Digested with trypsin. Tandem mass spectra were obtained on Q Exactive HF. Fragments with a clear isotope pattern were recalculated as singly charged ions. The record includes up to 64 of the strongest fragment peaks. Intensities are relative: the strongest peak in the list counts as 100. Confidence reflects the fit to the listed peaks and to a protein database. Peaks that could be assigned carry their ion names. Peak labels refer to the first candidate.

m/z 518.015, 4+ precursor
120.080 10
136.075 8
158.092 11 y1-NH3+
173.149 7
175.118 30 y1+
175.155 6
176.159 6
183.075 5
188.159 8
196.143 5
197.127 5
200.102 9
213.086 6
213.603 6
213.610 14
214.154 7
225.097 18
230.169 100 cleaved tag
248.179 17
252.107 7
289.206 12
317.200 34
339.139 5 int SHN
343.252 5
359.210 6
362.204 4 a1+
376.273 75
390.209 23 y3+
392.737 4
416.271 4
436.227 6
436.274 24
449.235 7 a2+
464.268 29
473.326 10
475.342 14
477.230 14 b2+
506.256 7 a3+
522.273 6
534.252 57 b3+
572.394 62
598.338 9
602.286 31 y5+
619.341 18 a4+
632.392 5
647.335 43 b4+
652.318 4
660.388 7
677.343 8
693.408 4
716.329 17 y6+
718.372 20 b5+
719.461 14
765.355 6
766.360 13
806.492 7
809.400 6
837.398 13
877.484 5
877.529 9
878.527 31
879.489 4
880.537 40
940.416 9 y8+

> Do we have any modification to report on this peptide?
Yes, the following: a TMT 6/10/11-plex tag on the N-terminus and carbamidomethylation on C1.

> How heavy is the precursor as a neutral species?
M = (m/z − 1.00728) × 4 = 2068.031 Da.

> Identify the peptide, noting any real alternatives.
{"[TMT6plex]-C[Carbamidomethyl]SGIAAQIVSHNPDTNR": "confident"}

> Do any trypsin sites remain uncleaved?
No missed cleavages.

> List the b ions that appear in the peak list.
b2, b3, b4 and b5.

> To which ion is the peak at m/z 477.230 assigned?
The peak at m/z 477.230 is the ion b2+, which here means the first 2 residues (CS), charge 1+.

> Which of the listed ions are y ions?
y1, y3, y5, y6 and y8.